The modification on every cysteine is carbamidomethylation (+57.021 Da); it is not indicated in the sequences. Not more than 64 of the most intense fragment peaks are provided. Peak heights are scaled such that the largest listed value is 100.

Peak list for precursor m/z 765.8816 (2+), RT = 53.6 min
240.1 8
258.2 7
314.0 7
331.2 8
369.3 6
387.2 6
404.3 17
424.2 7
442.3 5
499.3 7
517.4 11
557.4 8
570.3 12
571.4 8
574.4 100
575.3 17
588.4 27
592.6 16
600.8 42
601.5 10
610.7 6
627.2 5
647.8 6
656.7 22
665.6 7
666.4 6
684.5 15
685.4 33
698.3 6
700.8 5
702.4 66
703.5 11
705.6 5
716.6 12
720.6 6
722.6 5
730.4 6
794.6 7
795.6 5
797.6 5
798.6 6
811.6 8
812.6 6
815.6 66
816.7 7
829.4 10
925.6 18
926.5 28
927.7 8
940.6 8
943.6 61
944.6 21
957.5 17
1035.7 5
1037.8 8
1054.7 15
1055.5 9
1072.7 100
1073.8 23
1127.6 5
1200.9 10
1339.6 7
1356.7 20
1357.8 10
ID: SNEKEQIQGLNDR
Probability correct: 0.50
Other possibilities: SNEKEQLQGLNDR, probability 0.50
The I/L forms fit the peaks equally well.
Observed mass: 1529.749 Da
Assigned peaks, taking the likeliest candidate:
b3+ 331.2
y3-NH3+ 387.2
y3+ 404.3
b4-NH3+ 442.3
y4-H2O+ 499.3
y4+ 517.4
y5-NH3+ 557.4
b5-H2O+ 570.3
y5+ 574.4
y5+ iso1 575.3
b5+ 588.4
y10++ 600.8
y11++ 665.6
y6-H2O+ 684.5
y6-NH3+ 685.4
b6-H2O+ 698.3
y6+ 702.4
y6+ iso1 703.5
y12++ 722.6
y7-H2O+ 797.6
y7-NH3+ 798.6
y7+ 815.6
y7+ iso1 816.7
b7+ 829.4
y8-H2O+ 925.6
y8-NH3+ 926.5
y8-NH3+ iso1 927.7
b8-NH3+ 940.6
y8+ 943.6
y8+ iso1 944.6
b8+ 957.5
y9-H2O+ 1054.7
y9-H2O+ iso1 1055.5
y9+ 1072.7
y9+ iso1 1073.8
b10+ 1127.6
y10+ 1200.9
b12+ 1356.7
b12+ iso1 1357.8

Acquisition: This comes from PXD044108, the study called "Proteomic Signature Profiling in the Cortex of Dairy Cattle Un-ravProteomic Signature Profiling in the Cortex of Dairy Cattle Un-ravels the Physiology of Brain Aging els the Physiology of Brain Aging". The sample material stems from Bos taurus. The sample: material: brain cortex; health: healthy; treatment: adult (7-12 years). The enzyme used for digestion was trypsin. Peptides were fragmented with CID and the spectra were recorded on LTQ Orbitrap. Low-resolution MS/MS; allow 0.5 m/z on fragment masses.